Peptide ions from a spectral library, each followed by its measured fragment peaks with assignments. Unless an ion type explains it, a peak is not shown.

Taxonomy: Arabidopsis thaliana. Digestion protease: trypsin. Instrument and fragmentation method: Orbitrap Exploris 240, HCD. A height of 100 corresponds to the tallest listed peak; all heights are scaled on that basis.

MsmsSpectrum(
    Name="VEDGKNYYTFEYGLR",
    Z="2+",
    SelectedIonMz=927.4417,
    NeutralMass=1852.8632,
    data=[(120.0812, 9, "F immonium"), (136.0763, 14, "Y immonium"), (175.1194, 26, "y1"), (186.1243, 38, "internal-GK"), (201.1241, 28, "a2"), (229.1190, 25, "b2"), (300.1685, 5, "internal-GKN"), (301.1512, 23, "internal-DGK"), (344.1463, 14, "b3"), (345.2259, 17, "y3"), (401.1667, 7, "b4"), (412.1848, 8, "internal-YTF"), (415.1945, 6, "internal-DGKN"), (508.2886, 28, "y4"), (511.2516, 6, "b5-H2O"), (529.2623, 13, "b5"), (625.2950, 8, "b6-H2O"), (626.2862, 14, "b6-NH3"), (637.3326, 18, "y5"), (643.3049, 21, "b6"), (727.3578, 9, "y11 2+"), (755.8713, 11, "y12 2+"), (756.3770, 12, "y12 2+ M+1"), (784.4019, 25, "y6"), (804.8770, 6, "y13-NH3 2+"), (806.3738, 11, "b7"), (813.3883, 17, "y13 2+"), (877.9103, 7, "y14 2+"), (878.4151, 10, "y14 2+ M+1"), (885.4491, 56, "y7"), (918.4390, 9, "p-H2O 2+"), (918.9314, 26, "p-NH3 2+"), (969.4288, 6, "b8"), (1048.5137, 77, "y8"), (1211.5822, 64, "y9"), (1308.5922, 9, "y10-NH3"), (1325.6199, 100, "y10"), (1453.7051, 6, "y11"), (1510.7372, 7, "y12"), (1625.7701, 10, "y13")]
)
Estimated probability: 99%

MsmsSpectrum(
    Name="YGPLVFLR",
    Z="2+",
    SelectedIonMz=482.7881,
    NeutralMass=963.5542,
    data=[(120.0812, 88, "F immonium"), (136.0763, 100, "Y immonium"), (158.0933, 7, "y1-NH3"), (175.1197, 42, "y1"), (193.0980, 9, "a2"), (221.0931, 9, "b2"), (288.2046, 6, "y2"), (372.7425, 29, "y6 2+"), (435.2738, 25, "y3"), (534.3406, 74, "y4"), (647.4263, 27, "y5"), (744.4785, 24, "y6"), (801.5005, 32, "y7")]
)
Estimated probability: 98%